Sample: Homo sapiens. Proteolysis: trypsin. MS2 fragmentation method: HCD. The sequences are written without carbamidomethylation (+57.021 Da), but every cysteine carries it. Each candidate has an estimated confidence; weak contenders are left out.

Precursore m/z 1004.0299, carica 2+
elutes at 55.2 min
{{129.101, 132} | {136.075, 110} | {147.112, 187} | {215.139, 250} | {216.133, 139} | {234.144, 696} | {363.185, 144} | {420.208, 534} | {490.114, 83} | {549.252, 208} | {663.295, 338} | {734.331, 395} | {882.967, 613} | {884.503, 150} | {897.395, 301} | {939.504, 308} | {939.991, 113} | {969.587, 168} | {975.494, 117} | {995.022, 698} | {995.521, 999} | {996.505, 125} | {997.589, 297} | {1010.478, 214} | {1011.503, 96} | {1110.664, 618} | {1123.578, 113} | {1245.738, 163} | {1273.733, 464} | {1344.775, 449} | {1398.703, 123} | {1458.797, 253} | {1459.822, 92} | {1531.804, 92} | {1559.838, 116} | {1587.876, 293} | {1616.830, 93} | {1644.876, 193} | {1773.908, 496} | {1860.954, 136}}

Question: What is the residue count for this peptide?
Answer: The peptide has 17 residues.

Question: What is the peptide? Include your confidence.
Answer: EIPRIFQILYANEGESK (near certain)

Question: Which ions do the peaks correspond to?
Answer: y1-18 (129.101), imm Y (136.075), y1 (147.112), a2 (215.139), y2-18 (216.133), y2 (234.144), y3 (363.185), y4 (420.208), y5 (549.252), y6 (663.295), y7 (734.331), y15^2 (882.967), b7 (884.503), y8 (897.395), y16^2 (939.504), a8 (969.587), precursor-18^2 (995.022), precursor-17^2 (995.521), b8 (997.589), y9 (1010.478), b9 (1110.664), y10 (1123.578), a10 (1245.738), b10 (1273.733), b11 (1344.775), y12 (1398.703), b12 (1458.797), b13 (1587.876), b14 (1644.876), b15 (1773.908), b16 (1860.954)

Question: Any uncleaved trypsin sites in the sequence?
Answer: n = 1; after R4.

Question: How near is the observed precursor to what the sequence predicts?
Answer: The theoretical value, m/z 1004.0309, yields a relative error of -1.0 ppm.

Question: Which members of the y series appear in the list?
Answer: y1, y2, y3, y4, y5, y6, y7, y8, y9, y10, y12, y15 and y16.